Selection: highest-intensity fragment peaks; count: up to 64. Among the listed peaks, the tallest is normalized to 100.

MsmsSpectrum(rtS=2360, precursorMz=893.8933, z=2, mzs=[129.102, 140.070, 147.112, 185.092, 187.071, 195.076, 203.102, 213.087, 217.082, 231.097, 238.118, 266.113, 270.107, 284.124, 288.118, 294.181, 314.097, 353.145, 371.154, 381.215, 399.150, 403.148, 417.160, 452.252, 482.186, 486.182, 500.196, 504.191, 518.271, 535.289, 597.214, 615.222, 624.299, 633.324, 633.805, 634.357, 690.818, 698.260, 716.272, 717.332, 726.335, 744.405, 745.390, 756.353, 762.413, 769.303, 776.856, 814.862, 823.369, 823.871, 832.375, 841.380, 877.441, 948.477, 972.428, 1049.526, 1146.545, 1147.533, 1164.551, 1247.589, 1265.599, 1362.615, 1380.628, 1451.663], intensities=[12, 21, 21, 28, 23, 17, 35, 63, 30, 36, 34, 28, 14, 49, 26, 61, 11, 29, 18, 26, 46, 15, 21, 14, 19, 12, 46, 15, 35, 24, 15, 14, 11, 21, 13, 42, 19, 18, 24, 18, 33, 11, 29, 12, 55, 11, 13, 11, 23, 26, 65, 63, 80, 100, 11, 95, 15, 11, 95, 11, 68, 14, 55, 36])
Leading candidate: ETADTDTADQVM(cam)ASFK
Chance of being right: 35%
Fragment annotation: 129.102 y1-H2O; 147.112 y1; 203.102 a2; 213.087 b2-H2O; 231.097 b2; 270.107 internal TAD-H2O; 284.124 b3-H2O; 288.118 internal TAD; 294.181 y2; 381.215 y3; 399.150 b4-H2O; 403.148 internal ADTD; 417.160 b4; 452.252 y4; 500.196 b5-H2O; 615.222 b6-H2O; 716.272 b7-H2O

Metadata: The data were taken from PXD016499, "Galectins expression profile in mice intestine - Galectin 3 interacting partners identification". Sample origin: Mus musculus. The sample: strain: C57BL/6; material: jejunum enterocytes. Proteolysis: trypsin. These are HCD spectra.